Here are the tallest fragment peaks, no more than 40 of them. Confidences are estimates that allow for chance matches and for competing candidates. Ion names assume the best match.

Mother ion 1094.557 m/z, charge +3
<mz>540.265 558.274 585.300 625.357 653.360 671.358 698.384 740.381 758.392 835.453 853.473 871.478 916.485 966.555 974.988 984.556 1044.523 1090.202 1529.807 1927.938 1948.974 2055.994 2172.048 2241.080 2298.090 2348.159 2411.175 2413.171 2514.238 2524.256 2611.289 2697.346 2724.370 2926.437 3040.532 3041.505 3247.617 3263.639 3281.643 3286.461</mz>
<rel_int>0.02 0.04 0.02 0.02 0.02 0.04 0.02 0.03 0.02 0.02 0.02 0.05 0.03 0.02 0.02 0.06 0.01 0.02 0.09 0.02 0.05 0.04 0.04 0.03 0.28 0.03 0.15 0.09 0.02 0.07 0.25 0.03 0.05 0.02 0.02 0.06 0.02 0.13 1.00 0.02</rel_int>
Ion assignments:
  585.300 y4
  698.384 y5 +I
  916.485 y7 +FA
  1529.807 y14
  1927.938 y17 +HC[Carbamidomethyl]T
  2055.994 y19 +GA
  2241.080 y21 +AN
  2298.090 y22 +G
  2411.175 y23 +L
  2524.256 y24 +L
  2611.289 y25 +S
  2724.370 y26 +I
  2926.437 y28 +DS
  558.274 b5
  671.358 b6 +I
  758.392 b7 +S
  871.478 b8 +L
  984.556 b9 +L
  1948.974 b19
  974.988 b19²⁺
  2697.346 b27
  540.265 b5-H2O
  740.381 b7-H2O
  853.473 b8-H2O
  966.555 b9-H2O
  2348.159 b24-H2O
  3281.643 prec
ID: LELDSISLLGANGAHC[Carbamidomethyl]TPVGTTSAFAIYQFK, 90%
Modifications: carbamidomethylation on C16; Elemental formula: C147H229N37O46S; Theoretical neutral mass: 3280.6438 Da; Intensity explained: 84%; Bond coverage: 14 of 30; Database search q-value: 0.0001; Measured neutral mass: 3280.649 Da

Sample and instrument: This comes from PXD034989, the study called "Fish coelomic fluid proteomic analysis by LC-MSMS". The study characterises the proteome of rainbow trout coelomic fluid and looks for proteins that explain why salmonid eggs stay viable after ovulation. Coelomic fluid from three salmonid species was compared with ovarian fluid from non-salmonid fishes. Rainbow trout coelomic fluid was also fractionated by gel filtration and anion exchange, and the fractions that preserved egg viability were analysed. The proteins had been digested by trypsin. Acquisition instrument: timsTOF Pro.